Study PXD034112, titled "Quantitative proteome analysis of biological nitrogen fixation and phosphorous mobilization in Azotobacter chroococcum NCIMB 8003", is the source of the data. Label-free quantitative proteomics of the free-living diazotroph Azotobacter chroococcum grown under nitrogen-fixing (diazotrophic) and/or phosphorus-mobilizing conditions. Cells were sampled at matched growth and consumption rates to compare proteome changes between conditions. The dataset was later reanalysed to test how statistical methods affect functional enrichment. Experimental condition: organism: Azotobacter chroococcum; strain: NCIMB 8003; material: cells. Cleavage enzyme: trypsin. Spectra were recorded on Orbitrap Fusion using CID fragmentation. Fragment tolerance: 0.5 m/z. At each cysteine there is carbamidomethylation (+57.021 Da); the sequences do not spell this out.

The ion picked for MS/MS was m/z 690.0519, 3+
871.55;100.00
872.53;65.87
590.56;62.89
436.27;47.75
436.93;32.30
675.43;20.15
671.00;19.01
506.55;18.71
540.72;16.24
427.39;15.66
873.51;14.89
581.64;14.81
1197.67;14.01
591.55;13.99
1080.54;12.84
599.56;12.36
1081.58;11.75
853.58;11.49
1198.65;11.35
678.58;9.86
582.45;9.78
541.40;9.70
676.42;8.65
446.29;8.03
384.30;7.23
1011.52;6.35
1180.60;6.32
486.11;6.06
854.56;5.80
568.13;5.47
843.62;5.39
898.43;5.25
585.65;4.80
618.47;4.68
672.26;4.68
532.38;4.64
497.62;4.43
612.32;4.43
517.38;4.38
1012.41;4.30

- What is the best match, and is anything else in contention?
  GLNVNNTGAGISVPVGTATLGR (very strong, 99%)

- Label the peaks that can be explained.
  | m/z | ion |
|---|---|
| 384.30 | b_4 |
| 436.27 | y_9^2 |
| 446.29 | y_4 |
| 486.11 | y_10^2 |
| 506.55 | b_11^2 |
| 517.38 | y_5 |
| 540.72 | b_12-18^2 |
| 590.56 | b_13-18^2 |
| 599.56 | b_13^2 |
| 612.32 | b_6 |
| 618.47 | y_6 |
| 675.43 | y_7 |
| 676.42 | y_7 iso1 |
| 678.58 | y_15^2 |
| 853.58 | y_9-18 or b_19-18^2 |
| 871.55 | y_9 |
| 872.53 | y_9 iso1 |
| 898.43 | b_10 |
| 1011.52 | b_11 |
| 1012.41 | b_11 iso1 |
| 1080.54 | b_12-18 |
| 1180.60 | b_13-17 |
| 1197.67 | b_13 |
| 1198.65 | b_13 iso1 |